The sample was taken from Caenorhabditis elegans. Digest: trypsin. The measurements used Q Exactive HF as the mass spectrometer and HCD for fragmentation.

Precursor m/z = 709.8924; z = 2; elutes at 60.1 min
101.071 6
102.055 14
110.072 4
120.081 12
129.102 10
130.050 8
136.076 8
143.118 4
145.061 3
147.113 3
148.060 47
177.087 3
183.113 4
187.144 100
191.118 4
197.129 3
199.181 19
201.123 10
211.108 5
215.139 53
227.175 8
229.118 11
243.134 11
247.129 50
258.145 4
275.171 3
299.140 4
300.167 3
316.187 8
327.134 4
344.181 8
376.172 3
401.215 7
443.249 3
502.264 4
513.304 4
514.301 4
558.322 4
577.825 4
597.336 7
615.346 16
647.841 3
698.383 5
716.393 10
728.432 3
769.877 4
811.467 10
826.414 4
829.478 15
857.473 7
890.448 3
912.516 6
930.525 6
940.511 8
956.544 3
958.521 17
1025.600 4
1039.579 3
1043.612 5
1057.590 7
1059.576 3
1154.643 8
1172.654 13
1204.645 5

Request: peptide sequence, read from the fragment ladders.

The precursor ion at m/z 709.8924 carries charge 2+, so its neutral mass is 1417.770 Da.

Here is the y series, read from the C-terminus and starting from water plus a proton (19.018):
y1 148.060: +129.042 = E
y2 247.129: +99.069 = V
y3 376.172: +129.043 = E
y 1204.645: +828.473 = a stretch that the mass alone does not identify
Last y ion to MH+: 214.13 = a gap consistent with L/I + T

Reading the b ions from the N-terminus, with a proton (1.007) as the start:
b2 215.139: +214.132 = a gap consistent with L/I + T
b3 316.187: +101.048 = T
b5 615.346: +299.159 = a gap consistent with L/I + W
b6 716.393: +101.047 = T
b7 829.478: +113.085 = L/I
b8 930.525: +101.047 = T
b9 1043.612: +113.087 = L/I
b10 1172.654: +129.042 = E
From the end of the b ladder to the whole peptide (MH+, less water): 228.11 = a gap consistent with D + L/I, or E + V, or M + P

From these steps alone: {214.132}T{299.159}TLTLEVE. Any L could be I.

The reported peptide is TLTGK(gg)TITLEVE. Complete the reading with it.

TL accounts for the 214.132 gap (calc. 214.132).
GK(gg) accounts for the 299.159 gap (calc. 299.159).
Calculated mass 1417.766 Da; observed 1417.770 Da.

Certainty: confident
Ion assignments: 102.055: immonium E; 130.050: y1-H2O; 148.060: y1; 187.144: a2; 197.129: b2-H2O; 215.139: b2; 229.118: y2-H2O; 243.134: int LE; 247.129: y2; 300.167: int GK(gg); 316.187: b3; 344.181: int TLE; 376.172: y3; 401.215: int TGK(gg); 443.249: int TLEV; 502.264: int TGK(gg)T; 513.304: b9-H2O++; 514.301: int LTGK(gg); 558.322: int K(gg)TIT; 577.825: b10-H2O++; 597.336: b5-H2O; 615.346: b5; 698.383: b6-H2O; 716.393: b6; 811.467: b7-H2O; 829.478: b7; 912.516: b8-H2O; 930.525: b8; 1025.600: b9-H2O; 1043.612: b9; 1154.643: b10-H2O; 1172.654: b10; 1204.645: y10